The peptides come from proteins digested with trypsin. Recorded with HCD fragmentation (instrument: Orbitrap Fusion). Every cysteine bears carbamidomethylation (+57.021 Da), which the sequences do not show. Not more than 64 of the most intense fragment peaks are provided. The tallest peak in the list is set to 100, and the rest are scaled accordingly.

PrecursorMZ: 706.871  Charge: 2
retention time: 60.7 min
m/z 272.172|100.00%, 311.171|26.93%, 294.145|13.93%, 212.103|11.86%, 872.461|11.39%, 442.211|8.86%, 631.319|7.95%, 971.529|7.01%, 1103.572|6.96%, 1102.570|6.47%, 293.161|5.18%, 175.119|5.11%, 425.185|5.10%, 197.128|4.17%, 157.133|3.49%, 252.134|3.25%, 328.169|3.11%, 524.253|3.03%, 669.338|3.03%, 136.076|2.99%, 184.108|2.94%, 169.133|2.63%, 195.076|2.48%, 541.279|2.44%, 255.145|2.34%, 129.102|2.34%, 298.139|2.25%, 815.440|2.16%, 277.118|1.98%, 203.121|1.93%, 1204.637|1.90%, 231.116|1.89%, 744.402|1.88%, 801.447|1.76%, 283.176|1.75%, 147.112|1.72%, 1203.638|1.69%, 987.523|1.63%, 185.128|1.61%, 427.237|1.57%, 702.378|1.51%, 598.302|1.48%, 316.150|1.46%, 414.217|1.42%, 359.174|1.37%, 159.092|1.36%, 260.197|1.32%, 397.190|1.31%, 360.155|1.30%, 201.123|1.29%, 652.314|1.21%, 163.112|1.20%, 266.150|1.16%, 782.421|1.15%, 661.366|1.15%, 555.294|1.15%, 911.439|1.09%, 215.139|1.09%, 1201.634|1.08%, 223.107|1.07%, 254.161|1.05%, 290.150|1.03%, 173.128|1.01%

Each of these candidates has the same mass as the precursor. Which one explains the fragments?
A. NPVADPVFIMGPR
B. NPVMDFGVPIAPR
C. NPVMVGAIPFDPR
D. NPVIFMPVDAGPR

C, that is, NPVMVGAIPFDPR. b and y ions matched in the spectrum: 6 for A, 8 for B, 16 for C and 7 for D.

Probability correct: 99%
Ions assigned:
  272.172 y2
  311.171 b3
  294.145 b3-NH3
  212.103 b2
  872.461 y8
  442.211 b4
  631.319 y5
  971.529 y9
  1103.572 y10 iso1
  1102.570 y10
  293.161 b3-H2O
  175.119 y1
  425.185 b4-NH3
  197.128 int PV
  157.133 int AI-CO
  328.169 int PVM
  524.253 b5-NH3
  669.338 b7
  184.108 a2
  169.133 int PV-CO
  195.076 b2-NH3
  541.279 b5
  255.145 y2-NH3
  815.440 y7
  203.121 int VM-CO
  231.116 int VM
  744.402 y6
  283.176 a3
  185.128 int AI
  427.237 int PVMV
  598.302 b6
  414.217 a4
  359.174 int MVGA
  360.155 int PFD
  652.314 b7-NH3
  782.421 b8
  555.294 int PVMVGA
  1201.634 y11
  254.161 y2-H2O